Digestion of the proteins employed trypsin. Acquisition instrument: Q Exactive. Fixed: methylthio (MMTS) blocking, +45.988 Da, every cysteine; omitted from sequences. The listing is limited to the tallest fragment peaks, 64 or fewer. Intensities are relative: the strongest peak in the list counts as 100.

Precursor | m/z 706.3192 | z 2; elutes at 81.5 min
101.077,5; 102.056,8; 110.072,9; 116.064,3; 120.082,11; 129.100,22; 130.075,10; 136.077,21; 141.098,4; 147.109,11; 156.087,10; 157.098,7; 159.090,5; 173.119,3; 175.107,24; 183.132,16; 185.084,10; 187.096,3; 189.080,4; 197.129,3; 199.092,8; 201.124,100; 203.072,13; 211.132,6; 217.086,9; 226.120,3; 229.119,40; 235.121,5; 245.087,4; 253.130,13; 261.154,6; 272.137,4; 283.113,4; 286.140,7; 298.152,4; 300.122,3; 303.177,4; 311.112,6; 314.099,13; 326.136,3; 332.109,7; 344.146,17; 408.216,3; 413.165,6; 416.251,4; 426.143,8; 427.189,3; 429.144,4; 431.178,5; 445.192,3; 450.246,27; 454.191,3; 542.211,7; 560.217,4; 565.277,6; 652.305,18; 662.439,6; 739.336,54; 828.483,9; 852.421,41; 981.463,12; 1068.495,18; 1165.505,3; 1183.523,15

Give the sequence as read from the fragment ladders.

The neutral mass of the precursor (m/z 706.3192, 2+) is 1410.624 Da.

Reading from the C-terminal end, the y series starts at water plus a proton (19.018):
y2 303.177: +284.159 = possibly Q + R
y3 450.246: +147.069 = F
y4 565.277: +115.031 = D
y5 652.305: +87.028 = S
y6 739.336: +87.031 = S
y7 852.421: +113.085 = L/I
y8 981.463: +129.042 = E
y9 1068.495: +87.032 = S
y10 1183.523: +115.028 = D
Taking the last y ion from MH+ leaves 228.11 = possibly D + L/I, or E + V, or M + P

From the N-terminus, the b series, with one proton (1.007) as its origin:
b2 229.119: +228.112 = possibly D + L/I, or E + V, or M + P
b3 344.146: +115.027 = D
b4 431.178: +87.032 = S
b5 560.217: +129.039 = E

These singly charged ions give only part of the sequence: (228.112 Da)DSELSSDF(284.159 Da). Read L as L or I.

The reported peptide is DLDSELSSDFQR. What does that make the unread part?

DL weighs 228.111, for the gap of 228.112.
QR weighs 284.160, for the gap of 284.159.
Peptide mass: 1410.626 Da (calculated).

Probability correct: 99%
Fragment ions:
mz,ion
303.177,y2
450.246,y3
565.277,y4
652.305,y5
739.336,y6
852.421,y7
981.463,y8
1068.495,y9
1183.523,y10
229.119,b2
344.146,b3
431.178,b4
560.217,b5
1165.505,y10-18
326.136,b3-18
413.165,b4-18
542.211,b5-18
201.124,a2
314.099,DSE-18 internal
332.109,DSE internal
445.192,LDSE internal
102.056,immonium E
120.082,immonium F